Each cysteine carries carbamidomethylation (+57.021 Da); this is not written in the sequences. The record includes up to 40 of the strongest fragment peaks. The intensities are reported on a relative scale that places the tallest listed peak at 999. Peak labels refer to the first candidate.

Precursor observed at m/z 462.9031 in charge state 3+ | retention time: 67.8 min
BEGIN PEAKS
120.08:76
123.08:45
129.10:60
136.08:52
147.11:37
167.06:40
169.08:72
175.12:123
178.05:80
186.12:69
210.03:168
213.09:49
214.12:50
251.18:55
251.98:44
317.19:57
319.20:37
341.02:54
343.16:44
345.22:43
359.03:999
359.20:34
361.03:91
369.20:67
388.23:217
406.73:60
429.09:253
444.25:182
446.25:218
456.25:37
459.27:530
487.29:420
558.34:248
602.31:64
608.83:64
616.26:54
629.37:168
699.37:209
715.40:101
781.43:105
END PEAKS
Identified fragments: 175.12 -> y1 +R, 317.19 -> y3 +AA, 388.23 -> y4 +A, 459.27 -> y5 +A, 558.34 -> y6 +V, 629.37 -> y7 +A, 214.12 -> b2 +NV, 616.26 -> b6, 186.12 -> a2
Potential peptides:
1. NVDADTAAAVAAAAR (confidence 99%)
Elemental formula: C56H95N19O22
Mass error: -1.8 ppm
Matched intensity: 28%
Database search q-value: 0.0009
Precursor neutral mass: 1385.687 Da
Stretches of unproven order: N1-V2, D3-T6

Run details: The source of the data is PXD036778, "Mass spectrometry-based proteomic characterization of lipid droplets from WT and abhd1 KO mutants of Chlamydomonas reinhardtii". Sample origin: Chlamydomonas reinhardtii. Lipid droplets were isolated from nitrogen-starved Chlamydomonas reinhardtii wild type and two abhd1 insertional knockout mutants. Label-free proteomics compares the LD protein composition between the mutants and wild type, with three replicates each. Sample conditions: material: isolated lipid droplets; treatment: nitrogen starvation; genotype: abhd1-1 knockout. Digestion enzyme: trypsin. The mass spectrometer used for acquisition was Q Exactive HF.